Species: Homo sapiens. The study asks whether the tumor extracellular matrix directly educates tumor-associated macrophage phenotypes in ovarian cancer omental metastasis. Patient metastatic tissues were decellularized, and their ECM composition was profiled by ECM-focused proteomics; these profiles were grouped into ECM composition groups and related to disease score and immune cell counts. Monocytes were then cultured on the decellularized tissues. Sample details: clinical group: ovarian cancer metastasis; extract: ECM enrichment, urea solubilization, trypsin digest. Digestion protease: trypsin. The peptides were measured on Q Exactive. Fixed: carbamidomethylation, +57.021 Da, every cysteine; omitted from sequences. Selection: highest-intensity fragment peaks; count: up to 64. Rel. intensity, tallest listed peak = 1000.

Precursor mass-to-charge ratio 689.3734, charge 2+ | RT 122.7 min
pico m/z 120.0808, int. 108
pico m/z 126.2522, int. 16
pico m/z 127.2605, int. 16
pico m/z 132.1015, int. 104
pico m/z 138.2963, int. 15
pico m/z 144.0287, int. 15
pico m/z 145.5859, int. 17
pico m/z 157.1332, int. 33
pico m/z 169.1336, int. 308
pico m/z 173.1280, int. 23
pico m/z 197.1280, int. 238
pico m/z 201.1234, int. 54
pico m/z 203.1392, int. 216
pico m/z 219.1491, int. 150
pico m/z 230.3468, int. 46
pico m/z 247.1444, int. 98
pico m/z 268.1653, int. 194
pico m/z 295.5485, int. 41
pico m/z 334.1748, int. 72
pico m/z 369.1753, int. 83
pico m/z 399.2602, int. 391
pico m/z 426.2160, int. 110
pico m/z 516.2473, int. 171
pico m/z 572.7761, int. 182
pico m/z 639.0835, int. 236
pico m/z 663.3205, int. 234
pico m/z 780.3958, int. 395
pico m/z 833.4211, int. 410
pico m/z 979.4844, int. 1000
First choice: FVSLEGFAQPVAI
Match confidence: confident
Not ruled out: nothing close
Mods: none; Molecular formula: C66H100N14O18; Calculated mass: 1376.7340 Da; Mass error: -1.3 ppm; Explained intensity: 76%; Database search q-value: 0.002; Organism: Homo sapiens; Cleavage: one end was not made by the enzyme
Matched peaks: 120.0808 [imm F] | 132.1015 [y1] | 169.1336 [int PV-CO] | 173.1280 [int SL-CO] | 197.1280 [int PV] | 201.1234 [int SL] | 203.1392 [y2] | 219.1491 [a2] | 247.1444 [b2] | 268.1653 [int PVA] | 334.1748 [b3] | 399.2602 [y4] | 780.3958 [b7] | 833.4211 [b8-H2O] | 979.4844 [b9]